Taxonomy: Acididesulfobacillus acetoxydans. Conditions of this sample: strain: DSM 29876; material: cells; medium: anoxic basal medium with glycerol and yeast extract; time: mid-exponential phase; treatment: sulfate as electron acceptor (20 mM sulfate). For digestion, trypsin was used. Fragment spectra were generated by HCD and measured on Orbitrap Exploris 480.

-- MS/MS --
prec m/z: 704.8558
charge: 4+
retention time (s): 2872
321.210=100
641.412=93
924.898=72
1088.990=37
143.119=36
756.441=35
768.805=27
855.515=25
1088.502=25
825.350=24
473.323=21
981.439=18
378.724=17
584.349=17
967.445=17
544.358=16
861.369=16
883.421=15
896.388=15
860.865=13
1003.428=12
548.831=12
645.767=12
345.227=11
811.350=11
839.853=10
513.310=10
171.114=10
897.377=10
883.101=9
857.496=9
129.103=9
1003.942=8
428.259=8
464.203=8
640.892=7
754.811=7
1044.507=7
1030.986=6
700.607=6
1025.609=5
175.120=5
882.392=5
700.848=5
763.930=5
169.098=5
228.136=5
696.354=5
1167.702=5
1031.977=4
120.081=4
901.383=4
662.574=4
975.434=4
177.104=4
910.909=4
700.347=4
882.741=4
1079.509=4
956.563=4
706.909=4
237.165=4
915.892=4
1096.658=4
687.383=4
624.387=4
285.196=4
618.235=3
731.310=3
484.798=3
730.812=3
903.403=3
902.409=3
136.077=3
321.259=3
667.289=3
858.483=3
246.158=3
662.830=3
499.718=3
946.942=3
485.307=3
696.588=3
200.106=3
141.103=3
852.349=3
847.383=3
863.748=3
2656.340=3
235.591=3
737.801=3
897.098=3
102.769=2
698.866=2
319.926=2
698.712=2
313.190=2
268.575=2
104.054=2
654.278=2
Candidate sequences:
* GIGFNAVTEAYEDMIAAGIVDPAKVAR plus a calcium ion in place of two protons (+37.947 Da), site not determined (probable)
Observed mass: 2815.394 Da
Peak labels: y_1 at 175.120 | y_2 at 246.158 | y_3 at 345.227 | y_4 at 473.323 | y_4++ at 237.165 | y_5 at 544.358 | y_6 at 641.412 | y_6++ at 321.210 | y_7 at 756.441 | y_7++ at 378.724 | y_8 at 855.515 | y_8++ at 428.259 | y_9++ at 484.798 | y_10 at 1025.609 | y_10++ at 513.310 | y_11 at 1096.658 | y_11++ at 548.831 | y_12 at 1167.702 | y_12++ at 584.349 | y_13++ at 640.892 | y_15++ at 763.930 | y_20++ at 1079.509 | y_24+++ at 863.748 | b_2 at 171.114 | b_3 at 228.136 | y_6-NH3 at 624.387 | a_2 at 143.119 | p-H2O++++ at 700.347 | int(PA-CO) at 141.103 | int(PA) at 169.098 | int(AAG) at 200.106 | int(IAAG) at 313.190 | imm. M at 104.054 | imm. F at 120.081 | imm. Y at 136.077